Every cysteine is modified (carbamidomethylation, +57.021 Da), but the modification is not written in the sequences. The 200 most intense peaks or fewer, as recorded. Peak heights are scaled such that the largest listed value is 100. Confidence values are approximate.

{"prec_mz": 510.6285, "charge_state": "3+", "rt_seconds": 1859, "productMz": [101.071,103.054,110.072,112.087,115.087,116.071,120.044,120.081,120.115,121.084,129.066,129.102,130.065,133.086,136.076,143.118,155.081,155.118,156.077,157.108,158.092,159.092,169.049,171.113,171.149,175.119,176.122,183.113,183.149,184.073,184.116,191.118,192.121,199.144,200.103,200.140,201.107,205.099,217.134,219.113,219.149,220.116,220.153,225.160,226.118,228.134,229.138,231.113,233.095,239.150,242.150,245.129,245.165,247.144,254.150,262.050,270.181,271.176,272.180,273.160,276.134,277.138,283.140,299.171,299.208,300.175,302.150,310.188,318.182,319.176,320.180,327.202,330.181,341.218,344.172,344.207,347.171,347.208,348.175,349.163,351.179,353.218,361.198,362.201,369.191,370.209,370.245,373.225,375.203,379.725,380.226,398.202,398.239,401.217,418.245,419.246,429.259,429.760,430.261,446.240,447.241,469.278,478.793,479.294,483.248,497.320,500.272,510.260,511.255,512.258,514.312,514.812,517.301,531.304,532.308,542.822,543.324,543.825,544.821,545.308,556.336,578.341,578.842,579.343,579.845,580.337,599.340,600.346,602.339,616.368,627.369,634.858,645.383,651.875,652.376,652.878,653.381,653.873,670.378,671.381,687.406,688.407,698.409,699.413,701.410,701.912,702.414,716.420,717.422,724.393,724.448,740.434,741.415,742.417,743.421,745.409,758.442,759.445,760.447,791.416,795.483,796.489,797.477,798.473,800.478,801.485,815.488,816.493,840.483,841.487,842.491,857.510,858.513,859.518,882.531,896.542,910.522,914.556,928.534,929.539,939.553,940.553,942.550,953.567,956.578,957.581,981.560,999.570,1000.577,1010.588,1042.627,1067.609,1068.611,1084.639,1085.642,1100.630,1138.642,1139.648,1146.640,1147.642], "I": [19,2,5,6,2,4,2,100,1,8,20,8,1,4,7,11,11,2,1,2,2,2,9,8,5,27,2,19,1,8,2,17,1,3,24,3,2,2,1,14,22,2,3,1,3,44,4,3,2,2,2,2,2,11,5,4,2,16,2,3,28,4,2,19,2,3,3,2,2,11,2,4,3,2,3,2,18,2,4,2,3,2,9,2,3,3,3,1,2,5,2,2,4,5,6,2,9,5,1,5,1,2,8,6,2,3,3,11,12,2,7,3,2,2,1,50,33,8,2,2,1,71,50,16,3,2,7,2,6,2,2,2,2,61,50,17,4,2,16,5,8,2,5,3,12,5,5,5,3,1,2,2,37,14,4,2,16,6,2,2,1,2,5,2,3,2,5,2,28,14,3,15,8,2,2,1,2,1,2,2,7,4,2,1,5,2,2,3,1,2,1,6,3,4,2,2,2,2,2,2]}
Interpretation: GAVFAGAVVAAVRWR (secure)
Precursor mass error: +0.7 ppm | Explained intensity: 78% | Order not fixed by the main ion series: G1-A2
Assigned peaks: 175.119 -> y1 | 361.198 -> y2 | 517.301 -> y3 | 616.368 -> y4 | 687.406 -> y5 | 344.207 -> y5^2+ | 758.442 -> y6 | 379.725 -> y6^2+ | 857.510 -> y7 | 429.259 -> y7^2+ | 956.578 -> y8 | 478.793 -> y8^2+ | 514.312 -> y9^2+ | 1084.639 -> y10 | 542.822 -> y10^2+ | 578.341 -> y11^2+ | 651.875 -> y12^2+ | 701.410 -> y13^2+ | 129.066 -> b2 | 228.134 -> b3 | 375.203 -> b4 | 446.240 -> b5 | 157.108 -> y1-H2O | 158.092 -> y1-NH3 | 344.172 -> y2-NH3 | 500.272 -> y3-NH3 | 599.340 -> y4-NH3 | 670.378 -> y5-NH3 | 741.415 -> y6-NH3 | 840.483 -> y7-NH3 | 939.553 -> y8-NH3 | 1010.588 -> y9-NH3 | 1067.609 -> y10-NH3 | 1138.642 -> y11-NH3 | 101.071 -> a2 | 200.140 -> a3 | 347.208 -> a4 | 418.245 -> a5 | 143.118 -> int. AV-CO | 171.113 -> int. AV | 171.149 -> int. VV-CO | 191.118 -> int. FA-CO | 199.144 -> int. VV | 200.103 -> int. AGA | 219.113 -> int. FA | 219.149 -> int. VF-CO | 242.150 -> int. VAA | 247.144 -> int. VF | 270.181 -> int. AVV | 276.134 -> int. FAG | 299.171 -> int. AGAV | 318.182 -> int. AVF | 327.202 -> int. GAVV | 341.218 -> int. AVVA | 347.171 -> int. FAGA | 112.087 -> R-NH3 immonium | 120.081 -> F immonium | 159.092 -> W immonium | 121.084 -> F immonium 13C | 176.122 -> y1 13C | 192.121 -> int. FA-CO 13C | 201.107 -> int. AGA 13C | 220.116 -> int. FA 13C | 220.153 -> int. VF-CO 13C | 229.138 -> b3 13C | 277.138 -> int. FAG 13C | 300.175 -> int. AGAV 13C | 348.175 -> int. FAGA 13C | 362.201 -> y2 13C | 380.226 -> y6^2+ 13C | 419.246 -> a5 13C | 429.760 -> y7^2+ 13C | 430.261 -> y7^2+ 13C2 | 447.241 -> b5 13C | 479.294 -> y8^2+ 13C | 514.812 -> y9^2+ 13C | 543.324 -> y10^2+ 13C | 543.825 -> y10^2+ 13C2 | 578.842 -> y11^2+ 13C | 579.343 -> y11^2+ 13C2 | 579.845 -> y11^2+ 13C3 | 600.346 -> y4-NH3 13C | 652.376 -> y12^2+ 13C | 652.878 -> y12^2+ 13C2 | 653.381 -> y12^2+ 13C3 | 671.381 -> y5-NH3 13C | 688.407 -> y5 13C | 701.912 -> y13^2+ 13C | 702.414 -> y13^2+ 13C2 | 742.417 -> y6-NH3 13C | 743.421 -> y6-NH3 13C2 | 759.445 -> y6 13C | 760.447 -> y6 13C2 | 841.487 -> y7-NH3 13C | 842.491 -> y7-NH3 13C2 | 858.513 -> y7 13C | 859.518 -> y7 13C2 | 940.553 -> y8-NH3 13C | 957.581 -> y8 13C | 1068.611 -> y10-NH3 13C | 1085.642 -> y10 13C | 1139.648 -> y11-NH3 13C

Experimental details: This one is from Homo sapiens. These are HCD spectra.